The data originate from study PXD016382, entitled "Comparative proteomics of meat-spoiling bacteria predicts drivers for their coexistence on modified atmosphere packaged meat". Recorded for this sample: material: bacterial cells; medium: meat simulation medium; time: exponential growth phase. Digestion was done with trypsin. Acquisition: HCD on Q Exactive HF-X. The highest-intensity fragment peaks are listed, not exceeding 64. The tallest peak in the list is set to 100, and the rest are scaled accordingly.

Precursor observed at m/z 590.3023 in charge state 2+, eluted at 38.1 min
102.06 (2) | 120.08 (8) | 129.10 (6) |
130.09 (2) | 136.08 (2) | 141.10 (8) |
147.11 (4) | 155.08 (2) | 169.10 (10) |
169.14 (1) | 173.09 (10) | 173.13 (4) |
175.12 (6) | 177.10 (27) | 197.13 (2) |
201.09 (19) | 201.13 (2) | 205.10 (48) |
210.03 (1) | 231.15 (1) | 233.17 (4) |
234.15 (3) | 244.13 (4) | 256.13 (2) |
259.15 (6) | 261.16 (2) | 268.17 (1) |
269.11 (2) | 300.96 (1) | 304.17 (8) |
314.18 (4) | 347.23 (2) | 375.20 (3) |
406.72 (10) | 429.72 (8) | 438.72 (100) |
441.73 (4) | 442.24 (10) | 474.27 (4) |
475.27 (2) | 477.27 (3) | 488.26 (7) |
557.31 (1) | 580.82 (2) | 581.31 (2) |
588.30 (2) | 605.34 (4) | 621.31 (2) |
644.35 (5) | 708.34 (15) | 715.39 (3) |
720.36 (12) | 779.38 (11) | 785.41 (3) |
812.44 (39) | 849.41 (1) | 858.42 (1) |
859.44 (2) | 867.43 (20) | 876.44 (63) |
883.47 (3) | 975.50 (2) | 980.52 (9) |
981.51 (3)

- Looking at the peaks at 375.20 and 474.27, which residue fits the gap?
  It works out to 99.07, which fits valine (V) (residue mass 99.07).

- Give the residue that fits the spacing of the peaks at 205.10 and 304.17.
  The spacing comes out at 99.07. That corresponds to valine (V), residue mass 99.07.

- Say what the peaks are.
  175.12  y1
375.20  y3
474.27  y4
621.31  y5
708.34  y6
779.38  y7
438.72  y8^2+
975.50  y9
488.26  y9^2+
205.10  b2
304.17  b3
876.44  b9
557.31  y5-CH4SO
644.35  y6-CH4SO
715.39  y7-CH4SO
812.44  y8-CH4SO
406.72  y8-CH4SO^2+
429.72  y8-H2O^2+
177.10  a2
141.10  internal-PA-CO
169.10  internal-PA
169.14  internal-VP-CO
197.13  internal-VP
256.13  internal-PAS
268.17  internal-VPA
102.06  imm(E)
120.08  imm(F)

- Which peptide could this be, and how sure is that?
  GFVPASM[Oxidation]VAER
Chance of being right: 0.99
Probably mixed in: AEIFDQSGSVK/2 at m/z 590.80, with y1 147.11, b2 201.09, b3 314.18, y5 477.27, y6 605.34, y7 720.36, y8 867.43, y9 980.52